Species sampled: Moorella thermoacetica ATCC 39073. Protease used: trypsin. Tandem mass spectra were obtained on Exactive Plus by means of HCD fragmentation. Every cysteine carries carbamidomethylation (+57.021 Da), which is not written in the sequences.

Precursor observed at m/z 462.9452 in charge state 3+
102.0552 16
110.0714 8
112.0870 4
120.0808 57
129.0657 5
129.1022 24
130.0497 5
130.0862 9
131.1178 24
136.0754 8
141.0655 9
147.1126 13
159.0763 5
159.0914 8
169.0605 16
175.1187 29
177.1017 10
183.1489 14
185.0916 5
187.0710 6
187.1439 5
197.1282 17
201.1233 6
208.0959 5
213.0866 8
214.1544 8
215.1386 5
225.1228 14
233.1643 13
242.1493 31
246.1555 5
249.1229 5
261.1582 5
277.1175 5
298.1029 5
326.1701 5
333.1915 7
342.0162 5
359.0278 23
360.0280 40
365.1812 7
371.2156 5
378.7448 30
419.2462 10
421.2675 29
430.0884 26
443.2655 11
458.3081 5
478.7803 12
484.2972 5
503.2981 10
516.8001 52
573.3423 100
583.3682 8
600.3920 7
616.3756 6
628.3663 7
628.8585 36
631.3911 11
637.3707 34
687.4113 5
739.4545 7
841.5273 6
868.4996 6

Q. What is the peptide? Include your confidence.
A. IQIFEGVVIGRR (99%)

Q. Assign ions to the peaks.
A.
102.0552: immonium E
112.0870: immonium R-NH3
120.0808: immonium F
159.0763: internal-EG-CO
169.0605: internal-EG-H2O
175.1187: y1
187.0710: internal-EG
214.1544: a2
225.1228: b2-NH3
233.1643: internal-IF-CO
242.1493: b2
249.1229: internal-FE-CO
261.1582: internal-IF
277.1175: internal-FE
371.2156: y3-NH3
378.7448: y7++
443.2655: y8++
516.8001: y9++
573.3423: y10++
583.3682: y5-NH3
600.3920: y5
628.3663: y11-H2O++
628.8585: y11-NH3++
637.3707: y11++
739.4545: y7-NH3

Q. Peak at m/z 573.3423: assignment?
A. That's y10++ at m/z 573.3423, in other words the last 10 residues (IFEGVVIGRR), charge 2+.

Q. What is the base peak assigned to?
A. The signal at m/z 573.3423 corresponds to y10++, namely the last 10 residues (IFEGVVIGRR), charge 2+.

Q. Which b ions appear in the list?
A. b2.